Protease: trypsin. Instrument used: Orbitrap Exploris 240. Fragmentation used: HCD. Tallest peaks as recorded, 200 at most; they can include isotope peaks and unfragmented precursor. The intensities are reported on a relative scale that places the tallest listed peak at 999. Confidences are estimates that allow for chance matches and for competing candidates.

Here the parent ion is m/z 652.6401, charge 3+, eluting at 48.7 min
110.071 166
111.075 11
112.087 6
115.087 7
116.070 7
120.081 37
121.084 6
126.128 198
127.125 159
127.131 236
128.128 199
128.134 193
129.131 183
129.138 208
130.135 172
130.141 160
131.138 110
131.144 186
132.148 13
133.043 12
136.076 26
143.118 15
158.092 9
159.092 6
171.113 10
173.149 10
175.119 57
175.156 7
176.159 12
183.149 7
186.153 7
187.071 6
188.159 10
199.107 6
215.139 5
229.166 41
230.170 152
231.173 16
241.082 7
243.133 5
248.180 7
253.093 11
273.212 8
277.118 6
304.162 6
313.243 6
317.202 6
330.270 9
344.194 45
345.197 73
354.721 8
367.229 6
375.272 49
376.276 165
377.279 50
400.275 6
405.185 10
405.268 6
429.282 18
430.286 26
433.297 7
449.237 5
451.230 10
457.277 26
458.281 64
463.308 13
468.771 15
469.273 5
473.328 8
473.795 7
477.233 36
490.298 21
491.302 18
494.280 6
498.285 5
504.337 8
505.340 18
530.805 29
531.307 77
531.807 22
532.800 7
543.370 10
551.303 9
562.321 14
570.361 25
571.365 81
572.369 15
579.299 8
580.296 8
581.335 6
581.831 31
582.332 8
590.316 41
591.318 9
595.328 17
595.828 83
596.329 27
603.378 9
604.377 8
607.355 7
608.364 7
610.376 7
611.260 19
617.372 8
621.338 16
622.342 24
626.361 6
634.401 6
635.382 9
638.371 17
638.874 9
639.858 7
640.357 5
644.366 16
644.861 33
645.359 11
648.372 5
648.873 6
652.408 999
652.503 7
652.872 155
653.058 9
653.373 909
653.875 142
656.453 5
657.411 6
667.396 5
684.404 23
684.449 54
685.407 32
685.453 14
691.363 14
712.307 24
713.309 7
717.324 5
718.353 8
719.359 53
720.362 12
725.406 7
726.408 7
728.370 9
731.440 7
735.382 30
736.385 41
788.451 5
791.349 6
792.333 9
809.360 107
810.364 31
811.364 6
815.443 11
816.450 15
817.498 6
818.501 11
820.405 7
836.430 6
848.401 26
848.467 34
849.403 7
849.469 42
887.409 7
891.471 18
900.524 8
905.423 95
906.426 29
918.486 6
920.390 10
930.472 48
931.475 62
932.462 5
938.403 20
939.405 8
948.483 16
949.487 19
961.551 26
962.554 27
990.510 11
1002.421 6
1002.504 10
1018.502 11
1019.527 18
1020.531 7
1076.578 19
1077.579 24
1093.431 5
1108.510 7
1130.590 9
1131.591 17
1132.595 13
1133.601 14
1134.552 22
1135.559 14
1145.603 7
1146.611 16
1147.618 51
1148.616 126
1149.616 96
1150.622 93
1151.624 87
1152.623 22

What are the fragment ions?
175.119 is y1, 304.162 is y2, 451.230 is y3, 611.260 is y4, 712.307 is y5, 809.360 is y6, 405.185 is y6 2+, 938.403 is y7, 1108.510 is y9, 317.202 is b1, 477.233 is b2, 590.316 is b3, 719.359 is b4, 848.401 is b5, 905.423 is b6, 1018.502 is b7, 158.092 is y1-NH3, 791.349 is y6-H2O, 792.333 is y6-NH3, 920.390 is y7-H2O, 887.409 is b6-H2O, 449.237 is a2, 562.321 is a3, 691.363 is a4, 820.405 is a5, 990.510 is a7, 112.087 is immonium R-NH3, 120.081 is immonium F, 133.043 is immonium C(cam), 230.170 is intact tag, 126.128 is reporter, 127.125 is reporter, 127.131 is reporter, 128.128 is reporter, 128.134 is reporter, 129.131 is reporter, 129.138 is reporter, 130.135 is reporter, 130.141 is reporter, 131.138 is reporter, 131.144 is reporter, 121.084 is immonium F M+1, 132.148 is reporter M+1, 231.173 is intact tag M+1, 591.318 is b3 M+1, 713.309 is y5 M+1, 720.362 is b4 M+1, 810.364 is y6 M+1, 811.364 is y6 M+2, 849.403 is b5 M+1, 906.426 is b6 M+1, 939.405 is y7 M+1

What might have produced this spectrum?
[+229.1629]-SC[+57.0215]LEEGLEPTC[+57.0215]FER
Estimated probability: 99%